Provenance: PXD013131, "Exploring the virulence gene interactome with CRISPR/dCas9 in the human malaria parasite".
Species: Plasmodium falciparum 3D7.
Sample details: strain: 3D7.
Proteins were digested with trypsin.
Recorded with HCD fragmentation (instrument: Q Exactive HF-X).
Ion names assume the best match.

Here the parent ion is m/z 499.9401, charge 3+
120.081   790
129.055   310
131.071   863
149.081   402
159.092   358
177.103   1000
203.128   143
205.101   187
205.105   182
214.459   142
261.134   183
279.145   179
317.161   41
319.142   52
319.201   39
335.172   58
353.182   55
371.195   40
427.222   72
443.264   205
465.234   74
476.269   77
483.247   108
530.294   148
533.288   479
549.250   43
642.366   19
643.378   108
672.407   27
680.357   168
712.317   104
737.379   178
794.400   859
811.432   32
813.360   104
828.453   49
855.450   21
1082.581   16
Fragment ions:
m/z 443.264: y4
m/z 530.294: y5 +S
m/z 643.378: y6 +L
m/z 828.453: y8 +GQ
m/z 855.450: b8
m/z 811.432: y8-NH3
m/z 159.092: W immonium
Match: LIGEAWGQLSPAQK (confidence 90%)
Molecular formula: C68H108N18O20 | Precursor error: -0.2 ppm | Bond coverage: 4 of 13 | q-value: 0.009 | Protein's organism: Plasmodium falciparum | Neutral mass: 1496.798 Da | Stretches of unproven order: L1-W6, G7-Q8, P11-K14
Probably mixed in: GFGGFGGMLR, charge 2, m/z 499.75; its peaks: b4 319.142, y4 476.269, y5 533.288, y6 680.357, y7 737.379, y8 794.400